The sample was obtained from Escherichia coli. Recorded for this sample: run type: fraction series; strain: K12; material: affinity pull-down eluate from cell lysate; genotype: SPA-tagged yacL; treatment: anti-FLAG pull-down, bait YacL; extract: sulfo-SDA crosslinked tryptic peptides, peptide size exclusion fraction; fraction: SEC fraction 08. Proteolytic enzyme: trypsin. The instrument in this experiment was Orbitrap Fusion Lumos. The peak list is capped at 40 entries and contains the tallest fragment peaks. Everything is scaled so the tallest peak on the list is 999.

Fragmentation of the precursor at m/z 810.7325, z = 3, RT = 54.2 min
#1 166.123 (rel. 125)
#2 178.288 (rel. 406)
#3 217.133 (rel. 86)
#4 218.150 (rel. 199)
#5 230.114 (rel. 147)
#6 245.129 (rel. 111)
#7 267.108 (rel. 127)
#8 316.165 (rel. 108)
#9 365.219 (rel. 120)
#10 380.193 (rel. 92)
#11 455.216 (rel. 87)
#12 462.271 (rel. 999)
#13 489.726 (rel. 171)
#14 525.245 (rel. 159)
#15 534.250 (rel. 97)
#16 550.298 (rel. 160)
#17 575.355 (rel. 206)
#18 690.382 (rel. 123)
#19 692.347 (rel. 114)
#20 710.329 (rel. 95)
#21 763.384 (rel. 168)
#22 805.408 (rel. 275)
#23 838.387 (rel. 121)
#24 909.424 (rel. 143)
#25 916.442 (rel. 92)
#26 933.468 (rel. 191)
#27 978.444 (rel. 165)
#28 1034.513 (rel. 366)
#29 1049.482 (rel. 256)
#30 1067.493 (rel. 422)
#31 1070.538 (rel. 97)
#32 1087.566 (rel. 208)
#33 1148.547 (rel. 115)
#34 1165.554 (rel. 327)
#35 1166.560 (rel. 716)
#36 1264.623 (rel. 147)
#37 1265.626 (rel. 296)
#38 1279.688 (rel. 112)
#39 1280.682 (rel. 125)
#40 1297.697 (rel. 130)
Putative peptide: EHLGLC[+57.0215]QASAVVMTQDDLPFAK 98%
Mods: carbamidomethylation on C6; Elemental formula: C105H168N28O34S2; Calculated monoisotopic mass: 2429.1719 Da; Intensity explained: 82%; Bonds covered: 17 of 21; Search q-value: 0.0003; Protein: UDP-3-O-(3-hydroxymyristoyl)glucosamine N-acyltransferase (lpxD, P65323); Residues: 49-70; Organism: Escherichia coli; Precursor neutral mass: 2429.176 Da; Stretches of unproven order: E1-H2, G4-L5, S9-A10, A21-K22
Marked peaks:
218.150  y2
365.219  y3
462.271  y4
575.355  y5
690.382  y6
805.408  y7
933.468  y8
1034.513  y9
1165.554  y10
1264.623  y11
267.108  b2
380.193  b3
550.298  b5
710.329  b6
838.387  b7
909.424  b8
455.216  b8++
1067.493  b10
534.250  b10++
1166.560  b11
1265.626  b12
916.442  y8-NH3
978.444  b9-H2O
489.726  b9-H2O++
1049.482  b10-H2O
525.245  b10-H2O++
1148.547  b11-H2O
217.133  int. PF-CO
230.114  int. TQ
245.129  int. PF
316.165  int. PFA